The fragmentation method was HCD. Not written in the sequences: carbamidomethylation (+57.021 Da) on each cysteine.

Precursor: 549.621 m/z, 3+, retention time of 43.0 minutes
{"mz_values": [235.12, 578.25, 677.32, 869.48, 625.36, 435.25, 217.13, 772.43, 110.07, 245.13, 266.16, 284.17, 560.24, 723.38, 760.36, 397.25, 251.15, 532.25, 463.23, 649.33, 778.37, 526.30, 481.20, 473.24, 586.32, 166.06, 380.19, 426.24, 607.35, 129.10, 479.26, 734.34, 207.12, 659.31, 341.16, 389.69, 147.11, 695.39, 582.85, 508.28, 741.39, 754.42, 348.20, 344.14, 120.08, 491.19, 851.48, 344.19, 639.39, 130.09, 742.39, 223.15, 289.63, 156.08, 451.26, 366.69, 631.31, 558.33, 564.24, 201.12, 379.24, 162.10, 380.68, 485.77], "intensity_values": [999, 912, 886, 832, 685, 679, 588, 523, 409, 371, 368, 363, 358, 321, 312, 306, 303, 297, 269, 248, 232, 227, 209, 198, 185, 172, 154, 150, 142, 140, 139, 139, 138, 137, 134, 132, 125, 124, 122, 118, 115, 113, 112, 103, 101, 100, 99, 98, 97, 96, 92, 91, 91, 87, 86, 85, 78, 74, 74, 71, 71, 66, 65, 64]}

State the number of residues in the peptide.
It has 14 residues.

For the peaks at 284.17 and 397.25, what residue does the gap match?
Peak-to-peak difference 113.08; matches leucine or isoleucine (L/I), residue mass 113.08.

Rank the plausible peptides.
1. PHLDDVTPFVELHK	0.99

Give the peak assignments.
{"imm H": 110.07, "imm F": 120.08, "y(1)-H2O": 129.10, "y(1)-NH3": 130.09, "y(1)": 147.11, "internal VT": 201.12, "a(2)": 207.12, "internal PF-CO": 217.13, "internal HL-CO": 223.15, "b(2)": 235.12, "internal PF": 245.13, "internal HL": 251.15, "y(2)-H2O": 266.16, "y(2)": 284.17, "b(5)++": 289.63, "internal LDD": 344.14, "internal PFV": 344.19, "b(3)": 348.20, "y(3)-H2O": 379.24, "internal ELH": 380.19, "b(7)-H2O++": 380.68, "b(7)++": 389.69, "y(3)": 397.25, "y(7)-H2O++": 426.24, "y(7)++": 435.25, "b(4)": 463.23, "internal PFVE": 473.24, "internal VELH": 479.26, "internal HLDD": 481.20, "y(8)++": 485.77, "y(4)-H2O": 508.28, "y(4)": 526.30, "b(5)-H2O": 560.24, "b(5)": 578.25, "internal PFVEL": 586.32, "y(5)-H2O": 607.35, "y(5)": 625.36, "a(6)": 649.33, "b(6)-H2O": 659.31, "b(6)": 677.32, "internal PFVELH": 723.38, "y(6)-H2O": 754.42, "b(7)-H2O": 760.36, "y(6)": 772.43, "b(7)": 778.37, "y(7)-H2O": 851.48, "y(7)": 869.48}

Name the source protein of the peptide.
Isopentenyl-diphosphate delta-isomerase 2 (IDI2, Q9BXS1), residues 210 to 223.

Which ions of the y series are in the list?
y1, y2, y3, y4, y5, y6, y7 and y8.